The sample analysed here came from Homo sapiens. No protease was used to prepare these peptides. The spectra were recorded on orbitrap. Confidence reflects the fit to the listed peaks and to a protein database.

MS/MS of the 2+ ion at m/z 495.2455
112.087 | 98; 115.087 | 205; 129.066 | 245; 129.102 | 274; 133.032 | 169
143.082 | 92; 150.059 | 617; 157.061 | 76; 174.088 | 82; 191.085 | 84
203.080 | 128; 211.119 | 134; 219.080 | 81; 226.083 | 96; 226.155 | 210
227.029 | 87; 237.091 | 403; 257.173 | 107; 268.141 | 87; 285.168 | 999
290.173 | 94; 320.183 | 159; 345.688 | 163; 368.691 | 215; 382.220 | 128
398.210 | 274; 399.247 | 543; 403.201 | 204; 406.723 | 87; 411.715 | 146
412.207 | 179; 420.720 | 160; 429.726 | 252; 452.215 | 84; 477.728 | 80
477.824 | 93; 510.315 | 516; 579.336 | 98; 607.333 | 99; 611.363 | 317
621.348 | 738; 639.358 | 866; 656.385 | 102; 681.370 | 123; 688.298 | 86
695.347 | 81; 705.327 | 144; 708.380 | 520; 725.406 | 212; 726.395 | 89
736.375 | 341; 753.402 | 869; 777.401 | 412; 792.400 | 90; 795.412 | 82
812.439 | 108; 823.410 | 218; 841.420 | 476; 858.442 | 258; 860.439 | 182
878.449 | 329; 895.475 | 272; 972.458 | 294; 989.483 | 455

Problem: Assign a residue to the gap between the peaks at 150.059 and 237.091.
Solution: A gap of 87.032 fits serine (S), residue mass 87.032.

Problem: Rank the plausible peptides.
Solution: GARPKENSM, almost certain

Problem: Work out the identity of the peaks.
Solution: immonium R-NH3 at 112.087 | b2 at 129.066 | y1 at 150.059 | y2-H2O at 219.080 | PK internal at 226.155 | y2 at 237.091 | a3 at 257.173 | b3-NH3 at 268.141 | b3 at 285.168 | b6^2 at 320.183 | b7-NH3^2 at 368.691 | b4 at 382.220 | b8-H2O^2 at 411.715 | b8-NH3^2 at 412.207 | b8^2 at 420.720 | b5 at 510.315 | a6 at 611.363 | b6-H2O at 621.348 | b6 at 639.358 | y6-NH3 at 688.298 | y6 at 705.327 | a7 at 725.406 | b7-NH3 at 736.375 | b7 at 753.402 | b8-NH3 at 823.410 | p at 989.483

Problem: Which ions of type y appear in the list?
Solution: y1, y2 and y6.

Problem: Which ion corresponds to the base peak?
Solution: You are looking at b3 at m/z 285.168, which corresponds to the first 3 residues (GAR), charge 1+.